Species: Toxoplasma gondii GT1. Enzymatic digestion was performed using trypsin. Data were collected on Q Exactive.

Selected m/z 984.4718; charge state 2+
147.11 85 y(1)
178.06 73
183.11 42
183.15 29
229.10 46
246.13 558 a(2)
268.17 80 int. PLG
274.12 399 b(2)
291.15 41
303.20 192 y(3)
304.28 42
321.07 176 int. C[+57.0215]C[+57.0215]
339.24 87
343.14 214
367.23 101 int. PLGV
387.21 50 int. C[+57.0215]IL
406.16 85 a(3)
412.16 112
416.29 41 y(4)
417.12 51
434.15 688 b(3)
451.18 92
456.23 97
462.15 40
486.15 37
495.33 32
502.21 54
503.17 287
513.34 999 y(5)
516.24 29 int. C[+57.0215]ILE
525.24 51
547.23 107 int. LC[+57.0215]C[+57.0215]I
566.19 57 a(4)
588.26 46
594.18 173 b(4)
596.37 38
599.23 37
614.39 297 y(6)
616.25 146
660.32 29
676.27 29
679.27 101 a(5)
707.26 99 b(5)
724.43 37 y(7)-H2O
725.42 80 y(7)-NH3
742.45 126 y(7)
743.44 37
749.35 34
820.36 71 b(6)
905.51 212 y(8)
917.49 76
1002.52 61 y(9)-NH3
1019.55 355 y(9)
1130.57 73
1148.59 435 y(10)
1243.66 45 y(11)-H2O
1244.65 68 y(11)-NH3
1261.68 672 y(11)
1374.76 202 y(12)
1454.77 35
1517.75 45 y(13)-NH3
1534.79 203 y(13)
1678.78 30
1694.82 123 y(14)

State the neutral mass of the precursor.
The m/z less the proton mass (1.00728), all multiplied by 2, is 1966.929 Da.

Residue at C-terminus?
The residue is lysine (K).

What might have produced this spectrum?
C[+57.0215]LC[+57.0215]C[+57.0215]ILENYQTPLGVK 0.99

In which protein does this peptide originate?
serine--tRNA ligase (TGGT1_251690, S7WG10), residues 437 to 452.

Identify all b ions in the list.
b2, b3, b4, b5 and b6.

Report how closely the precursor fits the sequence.
Calc. m/z 984.4730, error -1.2 ppm.

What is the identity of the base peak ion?
mz=513.34; ion=y(5); description=the last 5 residues (PLGVK), charge 1+